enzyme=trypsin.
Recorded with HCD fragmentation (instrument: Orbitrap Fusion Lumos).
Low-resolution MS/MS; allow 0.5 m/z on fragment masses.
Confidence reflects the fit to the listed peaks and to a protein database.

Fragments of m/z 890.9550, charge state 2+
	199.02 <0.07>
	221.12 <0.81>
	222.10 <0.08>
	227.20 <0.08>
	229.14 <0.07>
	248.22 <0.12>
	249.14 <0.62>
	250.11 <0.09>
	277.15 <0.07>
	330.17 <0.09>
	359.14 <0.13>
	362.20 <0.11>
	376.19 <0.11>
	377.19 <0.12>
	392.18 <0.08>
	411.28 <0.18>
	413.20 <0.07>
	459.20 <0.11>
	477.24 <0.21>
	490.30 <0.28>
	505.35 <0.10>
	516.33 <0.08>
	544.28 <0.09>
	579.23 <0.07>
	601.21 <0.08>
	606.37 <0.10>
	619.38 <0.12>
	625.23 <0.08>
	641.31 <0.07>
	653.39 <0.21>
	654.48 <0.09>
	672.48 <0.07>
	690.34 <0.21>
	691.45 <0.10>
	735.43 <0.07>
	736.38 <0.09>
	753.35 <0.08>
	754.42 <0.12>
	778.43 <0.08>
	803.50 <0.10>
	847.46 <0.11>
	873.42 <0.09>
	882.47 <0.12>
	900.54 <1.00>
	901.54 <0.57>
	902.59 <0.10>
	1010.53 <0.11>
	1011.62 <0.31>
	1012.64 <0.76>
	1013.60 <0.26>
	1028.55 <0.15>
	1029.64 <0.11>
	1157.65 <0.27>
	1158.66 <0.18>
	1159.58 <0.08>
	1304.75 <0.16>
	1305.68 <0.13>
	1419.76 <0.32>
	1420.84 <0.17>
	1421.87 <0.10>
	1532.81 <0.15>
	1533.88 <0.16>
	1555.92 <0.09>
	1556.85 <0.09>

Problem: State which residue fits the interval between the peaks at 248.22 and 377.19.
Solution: The distance between the peaks is 128.97, which fits the residue mass of glutamate (E), 129.04.

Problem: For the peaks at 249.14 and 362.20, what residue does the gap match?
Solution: The match is leucine or isoleucine (L/I): gap 113.06, residue mass 113.08.

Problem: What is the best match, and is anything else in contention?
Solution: TFLDFEQPIAELETK - 99%

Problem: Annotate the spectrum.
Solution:
y(2)+	248.22
y(3)+	377.19
y(4)+	490.30
y(5)+	619.38
y(6)+	690.34
y(7)+	803.50
y(8)+	900.54
y(9)+	1028.55
y(10)+	1157.65
y(10)++	579.23
y(11)+	1304.75
y(12)+	1419.76
y(13)+	1532.81
b(2)+	249.14
b(3)+	362.20
b(4)+	477.24
b(6)+	753.35
b(13)+	1533.88
y(3)-H2O+	359.14
y(5)-H2O+	601.21
y(6)-H2O+	672.48
y(9)-H2O+	1010.53
y(9)-NH3+	1011.62
b(4)-H2O+	459.20
b(5)-H2O+	606.37
b(6)-H2O+	735.43
b(6)-NH3+	736.38
a(2)+	221.12
y(6)+ isotope	691.45
y(8)+ isotope	901.54
y(9)+ isotope	1029.64
y(10)+ isotope	1158.66
y(11)+ isotope	1305.68
y(12)+ isotope	1420.84

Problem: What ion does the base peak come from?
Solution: The m/z 900.54 peak is y(8)+, meaning the last 8 residues (PIAELETK), charge 1+.

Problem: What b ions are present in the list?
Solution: b2, b3, b4, b6 and b13.

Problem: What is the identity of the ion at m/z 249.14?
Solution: m/z: 249.14 | Ion: b(2)+ | Description: the first 2 residues (TF), charge 1+